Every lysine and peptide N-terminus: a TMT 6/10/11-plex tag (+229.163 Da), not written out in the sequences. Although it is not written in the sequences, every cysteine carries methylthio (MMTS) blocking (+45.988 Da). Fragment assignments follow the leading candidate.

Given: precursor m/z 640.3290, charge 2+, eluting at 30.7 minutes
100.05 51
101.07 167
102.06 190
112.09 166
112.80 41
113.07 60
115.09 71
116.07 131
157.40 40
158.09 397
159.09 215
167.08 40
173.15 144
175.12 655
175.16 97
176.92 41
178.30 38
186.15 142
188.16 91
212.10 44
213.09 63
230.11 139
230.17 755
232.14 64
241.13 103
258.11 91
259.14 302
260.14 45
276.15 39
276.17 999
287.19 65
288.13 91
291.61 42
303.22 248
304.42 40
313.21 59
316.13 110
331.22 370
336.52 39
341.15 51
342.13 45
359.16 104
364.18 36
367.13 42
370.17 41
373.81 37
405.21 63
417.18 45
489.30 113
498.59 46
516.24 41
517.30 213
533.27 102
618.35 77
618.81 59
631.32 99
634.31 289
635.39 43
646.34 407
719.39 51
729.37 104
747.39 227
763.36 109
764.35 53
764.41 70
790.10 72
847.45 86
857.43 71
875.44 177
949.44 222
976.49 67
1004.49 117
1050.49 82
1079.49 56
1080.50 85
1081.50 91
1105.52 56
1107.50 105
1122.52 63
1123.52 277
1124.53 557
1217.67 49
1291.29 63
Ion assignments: 175.12 -> y1+ +R, 276.17 -> y2+ +T, 405.21 -> y3+ +E, 533.27 -> y4+ +Q, 634.31 -> y5+ +T, 763.36 -> y6+ +E, 949.44 -> y7+ +W, 331.22 -> b1+ +T, 517.30 -> b2+ +W, 646.34 -> b3+ +E, 747.39 -> b4+ +T, 875.44 -> b5+ +Q, 1004.49 -> b6+ +E, 158.09 -> y1-NH3+, 259.14 -> y2-NH3+, 516.24 -> y4-NH3+, 729.37 -> b4-H2O+, 857.43 -> b5-H2O+, 303.22 -> a1+, 489.30 -> a2+, 618.35 -> a3+, 719.39 -> a4+, 847.45 -> a5+, 976.49 -> a6+, 631.32 -> prec-H2O++, 212.10 -> int TQ-H2O, 230.11 -> int TQ, 258.11 -> int QE, 288.13 -> int WE-CO, 316.13 -> int WE, 341.15 -> int ETQ-H2O, 359.16 -> int ETQ, 417.18 -> int WET, 101.07 -> imm(Q), 102.06 -> imm(E), 112.09 -> imm(R-NH3), 159.09 -> imm(W), 230.17 -> intact tag
Top candidate: TWETQETR [secure, 99%]
Modified residues: only the fixed ones; Formula: C52[13C]4H87N14[15N]O19; Intensity explained: 69%; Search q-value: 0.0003; Measured neutral mass: 1278.643 Da; Stretches of unproven order: none

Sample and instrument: Source organism: Oryctolagus cuniculus. The sample: strain: New Zealand White; material: left ventricular myocardium; tmt channels: daunorubicin-treated and saline control, 3 animals each. The peptides come from proteins digested with trypsin. How were the spectra acquired? On Q Exactive, using HCD.